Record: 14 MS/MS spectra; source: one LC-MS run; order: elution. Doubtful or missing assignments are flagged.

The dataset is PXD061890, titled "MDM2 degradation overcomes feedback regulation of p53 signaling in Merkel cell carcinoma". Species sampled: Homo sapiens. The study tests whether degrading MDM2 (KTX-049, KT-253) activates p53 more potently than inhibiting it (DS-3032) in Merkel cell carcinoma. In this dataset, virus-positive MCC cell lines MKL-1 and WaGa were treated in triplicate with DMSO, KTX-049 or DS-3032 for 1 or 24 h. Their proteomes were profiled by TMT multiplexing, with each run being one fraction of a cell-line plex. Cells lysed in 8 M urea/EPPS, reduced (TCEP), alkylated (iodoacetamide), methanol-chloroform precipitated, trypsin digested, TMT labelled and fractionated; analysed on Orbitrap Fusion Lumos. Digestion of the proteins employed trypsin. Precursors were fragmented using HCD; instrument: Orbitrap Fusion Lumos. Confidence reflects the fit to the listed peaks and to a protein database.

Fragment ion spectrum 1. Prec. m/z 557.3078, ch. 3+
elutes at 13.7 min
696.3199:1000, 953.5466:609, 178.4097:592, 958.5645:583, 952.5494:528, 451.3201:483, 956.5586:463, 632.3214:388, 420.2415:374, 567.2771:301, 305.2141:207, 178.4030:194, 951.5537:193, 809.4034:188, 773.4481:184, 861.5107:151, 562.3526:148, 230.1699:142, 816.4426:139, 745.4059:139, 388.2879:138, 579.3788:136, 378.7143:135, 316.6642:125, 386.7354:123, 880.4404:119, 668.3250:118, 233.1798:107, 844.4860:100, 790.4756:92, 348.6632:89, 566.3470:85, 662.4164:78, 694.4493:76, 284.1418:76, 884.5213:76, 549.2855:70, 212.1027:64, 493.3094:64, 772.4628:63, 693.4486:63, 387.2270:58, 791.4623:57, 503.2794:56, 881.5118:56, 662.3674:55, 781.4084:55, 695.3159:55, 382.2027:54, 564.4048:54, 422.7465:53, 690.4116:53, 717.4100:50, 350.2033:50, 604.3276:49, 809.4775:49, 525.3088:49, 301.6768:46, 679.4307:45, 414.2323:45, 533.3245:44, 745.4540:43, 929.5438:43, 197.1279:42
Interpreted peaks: y1 = 451.3201 | y2 = 579.3788 | y3 = 662.4164 | y4 = 790.4756 | y5 = 861.5107 | b1 = 420.2415 | b2 = 567.2771 | b3 = 696.3199 | b4 = 809.4034 | b5 = 880.4404 | y2-NH3 = 562.3526 | y4-H2O = 772.4628 | y4-NH3 = 773.4481 | y4-H2O²⁺ = 386.7354 | y4-NH3²⁺ = 387.2270 | y5-NH3 = 844.4860 | y5-NH3²⁺ = 422.7465 | b2-CH4SO = 503.2794 | b3-CH4SO = 632.3214 | b4-CH4SO = 745.4059 | b5-CH4SO = 816.4426 | a3 = 668.3250 | a4 = 781.4084 | cleaved tag = 305.2141
Peptide call: [TMTpro]-DM[Oxidation]EIAQT[Dehydrated]QK[TMTpro]
Probability correct: 90%
Other candidates: none found
Molecular formula: C59[13C]14H122N14[15N]4O23S | Cleavages seen: 8 of 8 | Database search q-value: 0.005

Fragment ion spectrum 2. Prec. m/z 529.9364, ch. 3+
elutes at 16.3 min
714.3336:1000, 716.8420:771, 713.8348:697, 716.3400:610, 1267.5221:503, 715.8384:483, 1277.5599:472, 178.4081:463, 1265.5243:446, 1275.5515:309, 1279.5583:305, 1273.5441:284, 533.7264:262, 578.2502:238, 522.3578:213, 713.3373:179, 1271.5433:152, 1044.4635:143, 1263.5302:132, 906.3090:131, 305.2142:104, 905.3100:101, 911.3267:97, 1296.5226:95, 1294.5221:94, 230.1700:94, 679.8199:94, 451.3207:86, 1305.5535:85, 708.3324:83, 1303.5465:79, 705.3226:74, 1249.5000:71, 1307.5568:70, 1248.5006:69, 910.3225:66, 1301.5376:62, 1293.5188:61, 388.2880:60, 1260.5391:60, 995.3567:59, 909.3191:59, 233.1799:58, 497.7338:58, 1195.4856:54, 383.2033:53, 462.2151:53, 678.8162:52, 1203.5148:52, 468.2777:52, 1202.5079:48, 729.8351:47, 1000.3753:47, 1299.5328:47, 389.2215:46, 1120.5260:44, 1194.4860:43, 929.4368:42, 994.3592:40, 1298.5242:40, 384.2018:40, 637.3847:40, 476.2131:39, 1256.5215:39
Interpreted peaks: y1 = 451.3207 | y2 = 522.3578 | y3 = 637.3847 | y7 = 1120.5260 | b1 = 468.2777 | cleaved tag = 305.2142
Peptide call: [TMTpro]-YNSMEDAK[TMTpro] + a sodium ion in place of a proton (+21.982 Da) (site open)
Probability correct: 40%
Other candidates: none found

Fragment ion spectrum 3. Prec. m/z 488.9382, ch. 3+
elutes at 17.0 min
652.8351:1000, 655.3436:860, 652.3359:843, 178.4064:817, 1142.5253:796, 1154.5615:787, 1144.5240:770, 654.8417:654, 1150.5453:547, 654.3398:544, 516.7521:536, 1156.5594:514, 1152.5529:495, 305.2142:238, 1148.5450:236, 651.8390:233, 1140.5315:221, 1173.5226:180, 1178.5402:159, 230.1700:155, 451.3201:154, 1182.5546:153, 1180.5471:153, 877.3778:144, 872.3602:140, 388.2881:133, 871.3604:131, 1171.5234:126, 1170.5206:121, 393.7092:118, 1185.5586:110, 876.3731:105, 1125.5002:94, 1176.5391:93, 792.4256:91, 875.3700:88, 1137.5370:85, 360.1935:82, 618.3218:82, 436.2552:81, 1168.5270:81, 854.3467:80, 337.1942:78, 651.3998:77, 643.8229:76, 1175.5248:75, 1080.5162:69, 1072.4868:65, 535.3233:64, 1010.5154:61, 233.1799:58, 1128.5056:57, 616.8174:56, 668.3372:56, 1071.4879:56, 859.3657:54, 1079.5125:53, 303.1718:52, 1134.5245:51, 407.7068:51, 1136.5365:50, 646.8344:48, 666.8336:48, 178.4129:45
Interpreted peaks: none made
Peptide call: no peptide assigned

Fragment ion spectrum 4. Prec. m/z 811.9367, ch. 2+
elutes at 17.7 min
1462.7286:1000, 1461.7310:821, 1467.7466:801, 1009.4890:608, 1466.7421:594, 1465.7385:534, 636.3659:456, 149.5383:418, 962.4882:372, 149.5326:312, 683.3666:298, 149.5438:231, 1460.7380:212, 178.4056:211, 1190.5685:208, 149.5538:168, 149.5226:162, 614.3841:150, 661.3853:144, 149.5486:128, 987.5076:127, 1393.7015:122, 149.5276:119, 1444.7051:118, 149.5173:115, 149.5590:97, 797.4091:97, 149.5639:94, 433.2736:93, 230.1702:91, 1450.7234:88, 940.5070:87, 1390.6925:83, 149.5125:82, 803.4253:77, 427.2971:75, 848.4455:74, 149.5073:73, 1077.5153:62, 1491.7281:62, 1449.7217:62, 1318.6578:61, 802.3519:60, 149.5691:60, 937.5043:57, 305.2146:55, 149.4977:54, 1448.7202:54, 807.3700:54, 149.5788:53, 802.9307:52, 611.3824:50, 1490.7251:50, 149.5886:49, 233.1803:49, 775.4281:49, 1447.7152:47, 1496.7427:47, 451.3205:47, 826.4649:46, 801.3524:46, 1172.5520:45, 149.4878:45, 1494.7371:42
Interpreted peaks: y1 = 451.3205 | y2 = 614.3841 | y4 = 848.4455 | y5 = 962.4882 | y6 = 1077.5153 | b1 = 433.2736 | b3 = 661.3853 | b4 = 775.4281 | b6 = 1009.4890 | b7 = 1172.5520 | p-H2O²⁺ = 802.9307 | p-NH3²⁺ = 803.4253 | cleaved tag = 305.2146
Peptide call: [TMTpro]-QIDNPDYK[TMTpro] plus a sodium ion in place of a proton (+21.982 Da), site not determined
Probability correct: 90%
Other candidates: none found

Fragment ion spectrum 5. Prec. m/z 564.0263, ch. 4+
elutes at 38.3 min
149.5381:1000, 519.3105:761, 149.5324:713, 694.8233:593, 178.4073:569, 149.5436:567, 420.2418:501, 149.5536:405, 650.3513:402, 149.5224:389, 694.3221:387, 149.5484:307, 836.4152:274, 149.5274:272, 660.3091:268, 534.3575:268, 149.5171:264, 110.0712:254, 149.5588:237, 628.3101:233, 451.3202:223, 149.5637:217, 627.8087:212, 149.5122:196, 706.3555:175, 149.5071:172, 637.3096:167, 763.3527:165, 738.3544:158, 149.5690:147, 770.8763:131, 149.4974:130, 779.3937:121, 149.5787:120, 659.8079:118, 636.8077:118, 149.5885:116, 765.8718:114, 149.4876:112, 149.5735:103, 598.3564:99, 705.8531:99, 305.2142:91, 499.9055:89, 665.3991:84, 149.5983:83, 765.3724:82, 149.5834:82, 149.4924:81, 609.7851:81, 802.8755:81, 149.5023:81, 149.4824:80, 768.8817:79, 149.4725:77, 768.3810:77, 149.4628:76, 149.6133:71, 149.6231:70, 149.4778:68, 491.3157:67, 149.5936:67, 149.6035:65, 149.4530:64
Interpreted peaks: y1 = 451.3202 | y2 = 598.3564 | y8²⁺ = 659.8079 | b1 = 420.2418 | b2 = 519.3105 | b3 = 650.3513 | b4 = 779.3937 | b5 = 836.4152 | y2-CH4SO = 534.3575 | y3-CH4SO = 665.3991 | y8-CH4SO²⁺ = 627.8087 | a2 = 491.3157 | Imm-H = 110.0712 | cleaved tag = 305.2142 | y8-CH4SO²⁺ iso1 = 628.3101
Peptide call: [TMTpro]-DVMEGVTVDDHMM[Oxidation]K[TMTpro] and a sodium ion in place of a proton (+21.982 Da), position not fixed by the fragments
Probability correct: 85%
Other candidates: none found

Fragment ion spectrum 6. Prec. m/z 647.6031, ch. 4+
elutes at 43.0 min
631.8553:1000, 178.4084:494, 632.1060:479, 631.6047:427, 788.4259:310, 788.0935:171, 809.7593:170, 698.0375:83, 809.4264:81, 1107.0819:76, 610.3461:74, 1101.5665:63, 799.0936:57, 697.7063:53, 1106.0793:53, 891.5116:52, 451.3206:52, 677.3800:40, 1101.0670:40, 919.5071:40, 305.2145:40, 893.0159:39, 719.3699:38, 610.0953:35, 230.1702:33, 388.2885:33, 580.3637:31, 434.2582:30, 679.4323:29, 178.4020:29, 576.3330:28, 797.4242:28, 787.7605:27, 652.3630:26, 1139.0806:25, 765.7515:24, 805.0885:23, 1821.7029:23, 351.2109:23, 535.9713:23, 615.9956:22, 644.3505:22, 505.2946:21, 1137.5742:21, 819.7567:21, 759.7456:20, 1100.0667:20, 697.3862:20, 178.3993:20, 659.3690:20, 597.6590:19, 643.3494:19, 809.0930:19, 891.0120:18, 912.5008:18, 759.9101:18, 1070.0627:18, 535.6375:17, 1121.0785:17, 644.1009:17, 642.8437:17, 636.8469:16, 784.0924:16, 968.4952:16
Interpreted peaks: y1 = 451.3206 | y2 = 580.3637 | y3 = 679.4323 | y8²⁺ = 642.8437 | b1 = 434.2582 | b2 = 505.2946 | b3 = 576.3330 | b4 = 677.3800 | b6 = 919.5071 | b9²⁺ = 652.3630 | b4-H2O = 659.3690 | a6 = 891.5116 | p-CH4SO⁴⁺ = 631.6047 | p-NH3⁴⁺ = 643.3494 | cleaved tag = 305.2145 | p-CH4SO⁴⁺ iso1 = 631.8553 | p-CH4SO⁴⁺ iso2 = 632.1060
Peptide call: [TMTpro]-EAATLEVERPLPM[Oxidation]EVEK[TMTpro] + a sodium ion in place of a proton (+21.982 Da) (site open)
Probability correct: 40%
Other candidates: none found

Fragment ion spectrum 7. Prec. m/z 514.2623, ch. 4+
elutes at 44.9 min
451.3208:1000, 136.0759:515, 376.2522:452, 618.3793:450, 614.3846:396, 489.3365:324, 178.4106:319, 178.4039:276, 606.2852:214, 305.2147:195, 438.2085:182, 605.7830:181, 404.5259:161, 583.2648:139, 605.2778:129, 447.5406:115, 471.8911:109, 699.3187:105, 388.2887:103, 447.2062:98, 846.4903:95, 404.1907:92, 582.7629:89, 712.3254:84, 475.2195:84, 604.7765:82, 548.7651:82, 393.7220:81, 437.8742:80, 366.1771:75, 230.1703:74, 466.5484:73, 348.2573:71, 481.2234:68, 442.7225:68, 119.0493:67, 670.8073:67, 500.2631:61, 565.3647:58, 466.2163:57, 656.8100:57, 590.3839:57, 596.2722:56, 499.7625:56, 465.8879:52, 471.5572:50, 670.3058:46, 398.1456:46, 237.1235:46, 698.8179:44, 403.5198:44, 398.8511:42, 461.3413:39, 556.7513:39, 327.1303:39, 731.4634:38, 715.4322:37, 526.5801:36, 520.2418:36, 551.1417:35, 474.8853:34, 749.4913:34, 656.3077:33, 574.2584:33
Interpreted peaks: y1 = 451.3208 | y2 = 614.3846 | y3 = 715.4322 | y7²⁺ = 604.7765 | b1 = 376.2522 | b2 = 489.3365 | b3 = 618.3793 | b4 = 731.4634 | b5 = 846.4903 | a1 = 348.2573 | a2 = 461.3413 | a3 = 590.3839 | Imm-Y = 136.0759 | cleaved tag = 305.2147
Peptide call: [TMTpro]-ALELDPDNETYK[TMTpro] and a calcium ion in place of two protons (+37.947 Da), position not fixed by the fragments
Probability correct: 90%
Other candidates: none found

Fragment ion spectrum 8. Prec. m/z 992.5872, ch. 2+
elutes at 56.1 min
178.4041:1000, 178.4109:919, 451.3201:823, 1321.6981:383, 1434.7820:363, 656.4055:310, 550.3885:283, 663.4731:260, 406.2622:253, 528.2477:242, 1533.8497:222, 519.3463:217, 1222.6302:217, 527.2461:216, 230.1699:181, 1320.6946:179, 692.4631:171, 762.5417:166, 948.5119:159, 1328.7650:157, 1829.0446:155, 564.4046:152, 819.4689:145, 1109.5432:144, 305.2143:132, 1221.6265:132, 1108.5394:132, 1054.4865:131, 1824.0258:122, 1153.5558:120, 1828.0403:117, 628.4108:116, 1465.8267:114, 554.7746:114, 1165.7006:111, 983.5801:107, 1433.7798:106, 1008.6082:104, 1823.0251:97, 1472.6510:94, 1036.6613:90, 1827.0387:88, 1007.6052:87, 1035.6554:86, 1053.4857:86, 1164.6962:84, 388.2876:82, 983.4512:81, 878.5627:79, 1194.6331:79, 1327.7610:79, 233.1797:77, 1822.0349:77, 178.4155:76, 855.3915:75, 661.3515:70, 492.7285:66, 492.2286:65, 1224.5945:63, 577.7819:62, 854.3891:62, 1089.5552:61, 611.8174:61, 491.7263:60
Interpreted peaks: y1 = 451.3201 | y2 = 550.3885 | y3 = 663.4731 | y4 = 762.5417 | y6 = 1035.6554 | y7 = 1164.6962 | y8 = 1327.7610 | b1 = 406.2622 | b2 = 519.3463 | b3 = 656.4055 | b4 = 819.4689 | b5 = 948.5119 | b6 = 1108.5394 | b6²⁺ = 554.7746 | b7 = 1221.6265 | b8 = 1320.6946 | b9 = 1433.7798 | a3 = 628.4108 | cleaved tag = 305.2143 | y6 iso1 = 1036.6613 | b6 iso1 = 1109.5432 | y7 iso1 = 1165.7006 | b7 iso1 = 1222.6302 | b8 iso1 = 1321.6981 | y8 iso1 = 1328.7650 | b9 iso1 = 1434.7820
Peptide call: [TMTpro]-TLHYEC[Carbamidomethyl]IVLVK[TMTpro] with an M+1 precursor
Probability correct: 99%
Other candidates: none found
Molecular formula: C79[13C]14H153N17[15N]4O23S | Cleavages seen: 10 of 10 | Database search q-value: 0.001

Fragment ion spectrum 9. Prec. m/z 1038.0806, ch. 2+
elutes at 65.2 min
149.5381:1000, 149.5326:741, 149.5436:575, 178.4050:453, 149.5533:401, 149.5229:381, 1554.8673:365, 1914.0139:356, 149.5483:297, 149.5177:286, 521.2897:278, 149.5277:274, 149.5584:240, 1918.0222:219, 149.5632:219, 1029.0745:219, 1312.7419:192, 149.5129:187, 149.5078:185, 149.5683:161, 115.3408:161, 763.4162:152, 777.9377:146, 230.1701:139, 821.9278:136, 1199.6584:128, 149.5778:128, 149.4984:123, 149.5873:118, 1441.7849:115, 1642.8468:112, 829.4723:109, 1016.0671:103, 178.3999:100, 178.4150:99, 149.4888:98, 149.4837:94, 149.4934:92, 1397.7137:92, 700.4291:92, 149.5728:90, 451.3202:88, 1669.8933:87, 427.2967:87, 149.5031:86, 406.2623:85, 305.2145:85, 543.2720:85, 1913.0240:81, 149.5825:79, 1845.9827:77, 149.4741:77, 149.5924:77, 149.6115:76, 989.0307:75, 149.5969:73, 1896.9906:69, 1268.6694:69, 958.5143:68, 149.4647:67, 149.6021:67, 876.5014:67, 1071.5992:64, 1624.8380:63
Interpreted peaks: y1 = 451.3202 | y4 = 829.4723 | y5 = 958.5143 | y6 = 1071.5992 | y7 = 1199.6584 | y8 = 1312.7419 | y9 = 1441.7849 | y10 = 1554.8673 | y10²⁺ = 777.9377 | y11 = 1669.8933 | b1 = 406.2623 | b2 = 521.2897 | b4 = 763.4162 | b5 = 876.5014 | b9 = 1397.7137 | b11 = 1624.8380 | p-H2O²⁺ = 1029.0745 | cleaved tag = 305.2145
Peptide call: [TMTpro]-TDLEIQIEELNK[TMTpro] + a sodium ion in place of a proton (+21.982 Da) (site open)
Probability correct: 90%
Other candidates: none found

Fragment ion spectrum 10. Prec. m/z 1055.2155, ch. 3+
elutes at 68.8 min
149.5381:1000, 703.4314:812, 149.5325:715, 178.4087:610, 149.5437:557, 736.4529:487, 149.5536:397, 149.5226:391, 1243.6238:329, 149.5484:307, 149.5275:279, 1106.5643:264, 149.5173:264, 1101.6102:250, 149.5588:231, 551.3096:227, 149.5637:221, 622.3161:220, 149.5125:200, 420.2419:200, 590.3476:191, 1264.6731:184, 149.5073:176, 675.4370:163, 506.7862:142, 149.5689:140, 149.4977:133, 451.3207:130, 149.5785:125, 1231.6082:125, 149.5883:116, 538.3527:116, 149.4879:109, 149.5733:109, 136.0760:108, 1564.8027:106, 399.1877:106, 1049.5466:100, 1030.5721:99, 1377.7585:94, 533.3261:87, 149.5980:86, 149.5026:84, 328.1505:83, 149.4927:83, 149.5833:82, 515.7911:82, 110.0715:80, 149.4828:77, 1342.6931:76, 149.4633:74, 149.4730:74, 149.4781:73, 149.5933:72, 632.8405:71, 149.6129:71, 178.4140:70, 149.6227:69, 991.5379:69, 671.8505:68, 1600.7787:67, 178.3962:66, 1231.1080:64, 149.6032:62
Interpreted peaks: y1 = 451.3207 | y2 = 538.3527 | y4 = 736.4529 | y7 = 991.5379 | y8 = 1106.5643 | y9 = 1243.6238 | y9²⁺ = 622.3161 | y10 = 1342.6931 | y10²⁺ = 671.8505 | y12 = 1600.7787 | y20²⁺ = 1231.1080 | b1 = 420.2419 | b2 = 533.3261 | b3 = 590.3476 | b4 = 703.4314 | b7 = 1030.5721 | b8 = 1101.6102 | b9 = 1264.6731 | b10 = 1377.7585 | a4 = 675.4370 | p-NH3³⁺ = 1049.5466 | internal PTE = 328.1505 | internal PTEA = 399.1877 | Imm-H = 110.0715 | Imm-Y = 136.0760 | y20²⁺ iso1 = 1231.6082
Peptide call: [TMTpro]-DLGLPTEAYISVEEVHDDGT[Dehydrated]PTSK[TMTpro]
Probability correct: 55%
Other candidates: [TMTpro]-DLGLPTEAYISVEEVHDD[Dehydrated]GTPTSK[TMTpro] [30%]
Too few site-determining ions to place the modification firmly.

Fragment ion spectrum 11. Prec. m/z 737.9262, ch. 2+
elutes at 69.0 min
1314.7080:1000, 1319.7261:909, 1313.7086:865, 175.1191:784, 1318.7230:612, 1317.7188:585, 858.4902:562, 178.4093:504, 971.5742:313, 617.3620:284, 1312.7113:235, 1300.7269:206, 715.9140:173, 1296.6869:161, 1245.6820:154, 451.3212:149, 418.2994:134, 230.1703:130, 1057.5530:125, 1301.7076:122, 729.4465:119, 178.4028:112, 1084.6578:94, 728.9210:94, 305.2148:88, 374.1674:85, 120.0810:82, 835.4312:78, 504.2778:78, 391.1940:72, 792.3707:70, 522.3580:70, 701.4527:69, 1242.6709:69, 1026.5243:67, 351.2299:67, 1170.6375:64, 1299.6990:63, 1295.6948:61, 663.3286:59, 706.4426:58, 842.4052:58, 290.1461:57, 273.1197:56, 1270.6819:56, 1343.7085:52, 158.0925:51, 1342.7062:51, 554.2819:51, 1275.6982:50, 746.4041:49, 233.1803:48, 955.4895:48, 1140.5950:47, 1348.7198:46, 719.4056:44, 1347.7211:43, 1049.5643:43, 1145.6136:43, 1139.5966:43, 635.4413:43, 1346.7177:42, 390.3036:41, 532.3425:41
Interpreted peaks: y1 = 175.1191 | y2 = 290.1461 | y3 = 391.1940 | y4 = 504.2778 | y5 = 617.3620 | y6 = 746.4041 | y9 = 1057.5530 | b1 = 418.2994 | b4 = 729.4465 | b5 = 858.4902 | b6 = 971.5742 | b7 = 1084.6578 | b9 = 1300.7269 | y1-NH3 = 158.0925 | y2-NH3 = 273.1197 | y3-NH3 = 374.1674 | a1 = 390.3036 | a4 = 701.4527 | p-H2O²⁺ = 728.9210 | cleaved tag = 305.2148
Peptide call: [TMTpro]-IDT[Dehydrated]IEIITDR
Probability correct: 55%
Other candidates: [TMTpro]-ID[Dehydrated]TIEIITDR [30%]
Too few site-determining ions to place the modification firmly.

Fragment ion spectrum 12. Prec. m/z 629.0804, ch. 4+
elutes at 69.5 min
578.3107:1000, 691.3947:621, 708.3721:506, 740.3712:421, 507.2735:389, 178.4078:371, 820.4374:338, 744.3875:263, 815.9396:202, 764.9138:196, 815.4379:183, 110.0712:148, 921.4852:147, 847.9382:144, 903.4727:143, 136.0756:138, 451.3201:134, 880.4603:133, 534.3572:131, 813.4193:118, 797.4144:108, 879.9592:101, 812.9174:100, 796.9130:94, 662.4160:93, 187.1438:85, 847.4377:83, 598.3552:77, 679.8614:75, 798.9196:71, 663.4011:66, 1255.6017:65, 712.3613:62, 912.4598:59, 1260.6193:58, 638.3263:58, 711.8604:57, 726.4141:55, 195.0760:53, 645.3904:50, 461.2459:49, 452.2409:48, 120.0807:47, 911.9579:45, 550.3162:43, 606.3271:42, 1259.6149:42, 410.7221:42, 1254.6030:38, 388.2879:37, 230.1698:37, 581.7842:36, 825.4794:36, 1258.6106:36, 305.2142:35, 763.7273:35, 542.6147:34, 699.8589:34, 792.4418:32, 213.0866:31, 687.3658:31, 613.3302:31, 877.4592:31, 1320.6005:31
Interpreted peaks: none made
Peptide call: unassigned

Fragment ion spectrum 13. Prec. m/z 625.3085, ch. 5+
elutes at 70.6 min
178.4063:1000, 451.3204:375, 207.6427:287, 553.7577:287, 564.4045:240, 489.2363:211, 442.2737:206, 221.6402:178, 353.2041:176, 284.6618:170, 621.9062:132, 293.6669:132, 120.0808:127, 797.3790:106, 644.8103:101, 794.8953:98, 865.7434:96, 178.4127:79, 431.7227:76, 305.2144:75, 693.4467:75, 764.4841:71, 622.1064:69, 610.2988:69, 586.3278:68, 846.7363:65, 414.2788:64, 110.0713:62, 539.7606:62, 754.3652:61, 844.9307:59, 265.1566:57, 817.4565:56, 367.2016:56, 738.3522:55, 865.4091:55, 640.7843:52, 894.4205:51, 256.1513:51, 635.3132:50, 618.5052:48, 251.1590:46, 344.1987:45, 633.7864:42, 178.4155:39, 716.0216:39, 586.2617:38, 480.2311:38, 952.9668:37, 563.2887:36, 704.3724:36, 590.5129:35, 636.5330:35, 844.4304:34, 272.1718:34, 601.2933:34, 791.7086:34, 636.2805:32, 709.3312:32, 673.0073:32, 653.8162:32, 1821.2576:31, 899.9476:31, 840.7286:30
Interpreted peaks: y1 = 451.3204 | y2 = 564.4045 | y3 = 693.4467 | y4 = 764.4841 | y10²⁺ = 738.3522 | y11²⁺ = 794.8953 | y12²⁺ = 844.4304 | b1 = 442.2737 | b1²⁺ = 221.6402 | b2²⁺ = 265.1566 | b3 = 586.3278 | b3²⁺ = 293.6669 | b4²⁺ = 367.2016 | b5²⁺ = 431.7227 | b6²⁺ = 489.2363 | b7²⁺ = 553.7577 | b8²⁺ = 610.2988 | b9²⁺ = 653.8162 | y13-H2O²⁺ = 899.9476 | b2-H2O²⁺ = 256.1513 | b3-H2O²⁺ = 284.6618 | b6-H2O²⁺ = 480.2311 | b8-H2O²⁺ = 601.2933 | b9-H2O²⁺ = 644.8103 | b10-H2O²⁺ = 709.3312 | a1 = 414.2788 | p-NH3⁵⁺ = 621.9062 | Imm-H = 110.0713 | Imm-F = 120.0808 | cleaved tag = 305.2144 | p-NH3⁵⁺ iso1 = 622.1064 | y12²⁺ iso1 = 844.9307
Peptide call: [TMTpro]-HSGFEDELSEVLENQSSQAELK[TMTpro] with a calcium ion in place of two protons (+37.947 Da); the site is not settled
Probability correct: 90%
Other candidates: none found

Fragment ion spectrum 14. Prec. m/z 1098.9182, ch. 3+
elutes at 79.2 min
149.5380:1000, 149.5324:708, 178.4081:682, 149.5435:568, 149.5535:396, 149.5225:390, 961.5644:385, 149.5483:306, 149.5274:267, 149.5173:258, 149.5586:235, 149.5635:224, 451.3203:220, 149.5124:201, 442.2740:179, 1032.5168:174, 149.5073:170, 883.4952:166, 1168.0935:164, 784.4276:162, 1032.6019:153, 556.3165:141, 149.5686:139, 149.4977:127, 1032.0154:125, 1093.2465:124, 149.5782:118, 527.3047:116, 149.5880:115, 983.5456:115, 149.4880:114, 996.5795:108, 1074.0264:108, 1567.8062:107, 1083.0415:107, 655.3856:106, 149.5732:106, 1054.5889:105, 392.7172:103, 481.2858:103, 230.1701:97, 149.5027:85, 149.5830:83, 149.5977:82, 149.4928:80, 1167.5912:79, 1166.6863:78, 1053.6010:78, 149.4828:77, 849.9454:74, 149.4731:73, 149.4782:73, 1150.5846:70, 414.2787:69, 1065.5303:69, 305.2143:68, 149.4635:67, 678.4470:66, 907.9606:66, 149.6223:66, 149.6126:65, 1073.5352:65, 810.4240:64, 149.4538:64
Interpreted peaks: y1 = 451.3203 | y3 = 678.4470 | y6 = 961.5644 | y6²⁺ = 481.2858 | y7 = 1032.6019 | y13²⁺ = 849.9454 | b1 = 442.2740 | b2 = 556.3165 | b3 = 655.3856 | b4 = 784.4276 | b4²⁺ = 392.7172 | b5 = 883.4952 | b6 = 996.5795 | b7 = 1053.6010 | b7²⁺ = 527.3047 | b8 = 1166.6863 | b16²⁺ = 1032.0154 | b19²⁺ = 1167.5912 | b17-H2O²⁺ = 1073.5352 | b17-NH3²⁺ = 1074.0264 | a1 = 414.2787 | p-NH3³⁺ = 1093.2465 | cleaved tag = 305.2143 | b16²⁺ iso1 = 1032.5168 | b19²⁺ iso1 = 1168.0935
Peptide call: [TMTpro]-HNVEVLGILSDDVETDTVAPGENLK[TMTpro] + a sodium ion in place of a proton (+21.982 Da) (site open)
Probability correct: 90%
Other candidates: none found